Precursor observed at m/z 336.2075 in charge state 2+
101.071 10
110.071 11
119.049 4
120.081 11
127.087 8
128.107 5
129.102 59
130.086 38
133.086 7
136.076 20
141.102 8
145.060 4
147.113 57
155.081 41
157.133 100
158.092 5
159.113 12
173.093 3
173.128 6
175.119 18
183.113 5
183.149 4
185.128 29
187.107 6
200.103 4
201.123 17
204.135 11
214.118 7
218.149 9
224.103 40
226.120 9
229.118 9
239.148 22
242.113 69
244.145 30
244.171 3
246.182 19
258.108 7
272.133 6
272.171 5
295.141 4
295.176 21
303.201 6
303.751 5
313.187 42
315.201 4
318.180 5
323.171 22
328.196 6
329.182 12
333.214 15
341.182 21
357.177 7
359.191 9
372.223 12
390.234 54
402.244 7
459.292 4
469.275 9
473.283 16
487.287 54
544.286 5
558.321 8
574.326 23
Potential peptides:
1) LAPGSVK: confident, 99%
PTMs: none
Precursor error: -1.4 ppm
Share of listed intensity explained: 57%
Cleavages seen: 6 of 6
From protein: GH21596p (Dmel\CG5023, Q9I7J0)
Residues whose order the peaks leave open: none
Fragment annotation:
m/z 157.133: a2
m/z 242.113: internal PGS
m/z 129.102: y1-H2O
m/z 147.113: y1
m/z 390.234: y4
m/z 487.287: y5
m/z 224.103: internal PGS-H2O
m/z 130.086: y1-NH3
m/z 244.145: y5++
m/z 185.128: b2
m/z 341.182: internal PGSV
m/z 246.182: y2
m/z 333.214: y3
m/z 372.223: y4-H2O
m/z 226.120: internal APG
m/z 469.275: y5-H2O
m/z 558.321: y6
m/z 187.107: y4-NH3++
m/z 315.201: y3-H2O

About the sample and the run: Biological source: Drosophila melanogaster. The sample: extract: affinity pull-down. The proteins had been digested by trypsin. Spectra were recorded on Q Exactive using HCD fragmentation.